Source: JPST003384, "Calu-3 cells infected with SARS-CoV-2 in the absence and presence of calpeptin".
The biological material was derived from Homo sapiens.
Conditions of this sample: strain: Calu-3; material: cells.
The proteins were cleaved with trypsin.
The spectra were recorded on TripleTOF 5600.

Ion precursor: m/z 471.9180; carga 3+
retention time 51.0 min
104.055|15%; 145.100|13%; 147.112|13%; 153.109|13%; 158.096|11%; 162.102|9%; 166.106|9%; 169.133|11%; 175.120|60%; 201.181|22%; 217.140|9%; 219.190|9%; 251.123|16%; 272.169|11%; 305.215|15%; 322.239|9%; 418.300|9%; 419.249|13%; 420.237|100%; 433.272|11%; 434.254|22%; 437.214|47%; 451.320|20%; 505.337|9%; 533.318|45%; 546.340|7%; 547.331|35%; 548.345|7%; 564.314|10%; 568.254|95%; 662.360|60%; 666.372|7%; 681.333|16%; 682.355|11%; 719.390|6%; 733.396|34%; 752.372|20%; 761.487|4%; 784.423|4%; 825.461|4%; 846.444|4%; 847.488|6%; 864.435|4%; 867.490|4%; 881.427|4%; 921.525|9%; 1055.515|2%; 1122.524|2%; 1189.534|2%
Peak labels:
ion	m/z
y1	175.120
y3	437.214
y4	568.254
y5	681.333
y6	752.372
y7	881.427
b1	420.237
b2	533.318
b3	662.360
b4	733.396
a2	505.337
imm M	104.055
Plausible peptides:
* [+304.2054]-DLEALMFDR 99%
Mods: an iTRAQ 8-plex tag on the N-terminus
Elemental formula: C55[13C]7H100N15[15N]O19S
Intensity explained: 58%
Backbone bonds with an ion: 7 of 8
Protein match: Phosphoglucomutase-1 (PGM1, P36871)
Protein positions: 444-452
Measured neutral mass: 1412.732 Da
Order taken from the database: F7-D8